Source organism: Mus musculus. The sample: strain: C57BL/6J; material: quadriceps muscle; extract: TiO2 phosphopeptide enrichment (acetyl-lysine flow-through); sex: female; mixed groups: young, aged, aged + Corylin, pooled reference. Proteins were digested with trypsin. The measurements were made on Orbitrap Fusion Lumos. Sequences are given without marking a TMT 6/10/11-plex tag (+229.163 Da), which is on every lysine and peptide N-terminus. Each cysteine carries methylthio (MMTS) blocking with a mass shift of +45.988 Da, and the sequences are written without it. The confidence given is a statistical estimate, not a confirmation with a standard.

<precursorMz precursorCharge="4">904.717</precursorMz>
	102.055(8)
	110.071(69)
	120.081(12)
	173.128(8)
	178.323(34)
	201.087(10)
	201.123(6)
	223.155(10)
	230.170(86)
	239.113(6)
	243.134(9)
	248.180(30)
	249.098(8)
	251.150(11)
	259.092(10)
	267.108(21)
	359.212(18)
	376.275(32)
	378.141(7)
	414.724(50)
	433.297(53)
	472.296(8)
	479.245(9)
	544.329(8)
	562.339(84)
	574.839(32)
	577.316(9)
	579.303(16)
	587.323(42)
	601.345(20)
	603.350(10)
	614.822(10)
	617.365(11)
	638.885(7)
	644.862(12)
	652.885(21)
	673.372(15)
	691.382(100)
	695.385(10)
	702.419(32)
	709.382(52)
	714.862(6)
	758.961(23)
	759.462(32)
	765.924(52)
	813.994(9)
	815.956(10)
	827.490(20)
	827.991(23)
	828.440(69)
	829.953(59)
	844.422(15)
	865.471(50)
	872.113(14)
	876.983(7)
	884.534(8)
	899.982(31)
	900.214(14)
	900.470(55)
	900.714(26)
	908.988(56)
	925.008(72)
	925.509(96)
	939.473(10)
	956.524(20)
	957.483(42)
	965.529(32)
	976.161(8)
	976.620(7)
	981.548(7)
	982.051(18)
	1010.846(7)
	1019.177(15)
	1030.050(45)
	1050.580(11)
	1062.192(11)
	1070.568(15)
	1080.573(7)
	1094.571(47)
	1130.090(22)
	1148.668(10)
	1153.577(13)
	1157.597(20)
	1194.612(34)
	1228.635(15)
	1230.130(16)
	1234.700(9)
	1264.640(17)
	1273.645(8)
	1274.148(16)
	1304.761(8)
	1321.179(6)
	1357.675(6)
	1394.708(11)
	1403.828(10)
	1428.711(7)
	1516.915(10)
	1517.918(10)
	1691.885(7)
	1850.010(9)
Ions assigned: y1 +K at 376.275; y2 +G at 433.297; y3 +E at 562.339; y4 +E at 691.382; y5 +H at 828.440; y5(2+) at 414.724; y6 +E at 957.483; y6(2+) at 479.245; y7 +L at 1070.568; y8 +S at 1157.597; y8(2+) at 579.303; y9 +A at 1228.635; y9(2+) at 614.822; y10 +E at 1357.675; y11 +A at 1428.711; y11(2+) at 714.862; b1 +Q[Deamidated] at 359.212; b2 +I at 472.296; b3 +D at 587.323; b5 +QE at 844.422; b6(2+) +K at 601.345; b7(2+) +S at 644.862; b8(2+) +E at 709.382; b9(2+) +L at 765.924; b10(2+) +Q at 829.953; b11(2+) +A at 865.471; b12(2+) +S at 908.988; b13(2+) +L at 965.529; b14(2+) +E at 1030.050; b15(2+) +E at 1094.571; b16(2+) +A at 1130.090; b17(2+) +E at 1194.612; b18(2+) +A at 1230.130; b19(2+) +S at 1273.645; b21(2+) +LE at 1394.708; y3-H2O at 544.329; y4-H2O at 673.372; y6-H2O at 939.473; b12-H2O(2+) at 899.982; b13-H2O(2+) at 956.524; b19-H2O(2+) at 1264.640; b20-H2O(2+) at 1321.179; precursor-H2O(4+) at 900.214; int(SL-CO) at 173.128; int(EA) at 201.087; int(SL) at 201.123; int(EH-CO) at 239.113; int(EL) at 243.134; int(EH-H2O) at 249.098; int(EE) at 259.092; int(EH) at 267.108; imm(E) at 102.055; imm(H) at 110.071; cleaved tag at 230.170; precursor-H2O(4+) iso1 at 900.470; precursor-H2O(4+) iso2 at 900.714; b19(2+) iso1 at 1274.148
Best hit: Q[Deamidated]IDQEKSELQASLEEAEASLEHEEGK 0.99
PTMs: deamidation on Q1; Theoretical neutral mass: 3614.8408 Da; Matched intensity: 69%; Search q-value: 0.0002; Protein: Myosin-4 (Myh4, Q5SX39); Location: 1536-1561; Order not shown by the fragments: Q4-E5